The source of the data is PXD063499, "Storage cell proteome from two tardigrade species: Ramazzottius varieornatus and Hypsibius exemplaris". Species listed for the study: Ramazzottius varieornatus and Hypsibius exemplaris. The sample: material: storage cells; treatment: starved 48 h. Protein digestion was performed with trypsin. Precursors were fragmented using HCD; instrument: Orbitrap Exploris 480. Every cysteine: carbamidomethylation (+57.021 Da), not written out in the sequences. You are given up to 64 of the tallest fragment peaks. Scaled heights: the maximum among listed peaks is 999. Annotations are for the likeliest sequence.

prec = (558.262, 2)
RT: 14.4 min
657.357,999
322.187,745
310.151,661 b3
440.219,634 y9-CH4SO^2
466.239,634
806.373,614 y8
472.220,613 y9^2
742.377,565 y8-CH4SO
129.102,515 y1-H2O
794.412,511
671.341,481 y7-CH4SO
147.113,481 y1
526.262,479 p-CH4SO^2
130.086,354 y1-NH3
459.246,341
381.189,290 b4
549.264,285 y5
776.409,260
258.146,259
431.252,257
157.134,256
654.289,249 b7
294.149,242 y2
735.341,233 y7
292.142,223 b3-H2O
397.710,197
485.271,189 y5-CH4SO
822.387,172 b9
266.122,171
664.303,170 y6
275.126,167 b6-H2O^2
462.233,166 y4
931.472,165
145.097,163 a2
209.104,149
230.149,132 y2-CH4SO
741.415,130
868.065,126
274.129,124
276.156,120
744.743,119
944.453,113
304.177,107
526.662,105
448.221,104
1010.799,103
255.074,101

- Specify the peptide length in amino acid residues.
  11 residues.

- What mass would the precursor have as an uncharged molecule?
  (m/z − 1.00728) × 2 = 1114.509 Da.

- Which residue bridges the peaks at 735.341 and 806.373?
  Subtraction gives 71.032, which matches the residue mass of alanine (A) (71.037).

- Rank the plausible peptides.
  ATHAADSPAM[Oxidation]K
Certainty: very high, 99%
Next best: none close